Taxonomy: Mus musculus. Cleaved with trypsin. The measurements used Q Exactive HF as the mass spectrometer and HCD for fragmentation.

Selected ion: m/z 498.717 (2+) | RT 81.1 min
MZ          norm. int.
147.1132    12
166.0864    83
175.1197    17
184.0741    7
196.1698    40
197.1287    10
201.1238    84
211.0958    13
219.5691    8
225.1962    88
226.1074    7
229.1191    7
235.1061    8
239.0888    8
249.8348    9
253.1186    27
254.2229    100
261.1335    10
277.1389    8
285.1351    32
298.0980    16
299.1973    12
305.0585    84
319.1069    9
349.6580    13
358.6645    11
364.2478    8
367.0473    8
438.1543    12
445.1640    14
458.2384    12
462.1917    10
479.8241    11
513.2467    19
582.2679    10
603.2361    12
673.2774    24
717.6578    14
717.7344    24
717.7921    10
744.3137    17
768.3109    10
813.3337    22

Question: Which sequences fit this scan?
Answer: {"DLFHC(cam)ASF": "99%"}

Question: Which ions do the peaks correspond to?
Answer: 166.0864 y1+, 253.1186 y2+, 768.3109 y6+, 229.1191 b2+, 513.2467 b4+, 673.2774 b5+, 744.3137 b6+, 235.1061 y2-H2O+, 603.2361 y5-H2O+, 813.3337 b7-H2O+, 201.1238 a2+, 319.1069 int C(cam)AS, 445.1640 int FHC(cam)

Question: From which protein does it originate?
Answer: Alpha-2-macroglobulin-P (A2m, Q6GQT1), residues 89 to 96.